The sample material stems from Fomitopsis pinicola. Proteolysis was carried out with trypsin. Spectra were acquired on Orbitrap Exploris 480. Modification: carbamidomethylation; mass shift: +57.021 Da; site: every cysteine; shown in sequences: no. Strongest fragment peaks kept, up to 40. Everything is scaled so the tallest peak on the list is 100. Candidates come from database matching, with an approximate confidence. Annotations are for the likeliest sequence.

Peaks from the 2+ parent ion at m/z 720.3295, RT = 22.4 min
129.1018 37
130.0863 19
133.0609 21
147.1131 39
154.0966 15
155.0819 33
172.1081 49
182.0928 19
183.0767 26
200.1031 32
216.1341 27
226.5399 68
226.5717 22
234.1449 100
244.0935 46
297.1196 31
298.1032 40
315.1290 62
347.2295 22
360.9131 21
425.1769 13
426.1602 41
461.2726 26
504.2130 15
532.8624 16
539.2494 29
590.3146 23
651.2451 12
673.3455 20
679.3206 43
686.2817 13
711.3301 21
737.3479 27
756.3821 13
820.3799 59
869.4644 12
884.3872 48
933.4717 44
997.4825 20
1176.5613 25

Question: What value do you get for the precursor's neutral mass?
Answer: 1438.644 Da, from (m/z − 1.00728) × 2.

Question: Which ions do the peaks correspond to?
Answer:
- 147.1131: y1
- 234.1449: y2
- 347.2295: y3
- 461.2726: y4
- 590.3146: y5
- 737.3479: y6
- 884.3872: y7
- 200.1031: b2
- 315.1290: b3
- 129.1018: y1-H2O
- 130.0863: y1-NH3
- 216.1341: y2-H2O
- 933.4717: y8-CH4SO
- 1176.5613: y10-CH4SO
- 182.0928: b2-H2O
- 183.0767: b2-NH3
- 297.1196: b3-H2O
- 298.1032: b3-NH3
- 425.1769: b4-H2O
- 426.1602: b4-NH3
- 539.2494: b5-NH3
- 686.2817: b6-NH3
- 172.1081: a2
- 711.3301: parent-H2O(2+)
- 244.0935: internal-DQ
- 504.2130: internal-DQLM(ox)

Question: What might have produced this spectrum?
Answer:
* QADQLM(ox)M(ox)ENISK	99%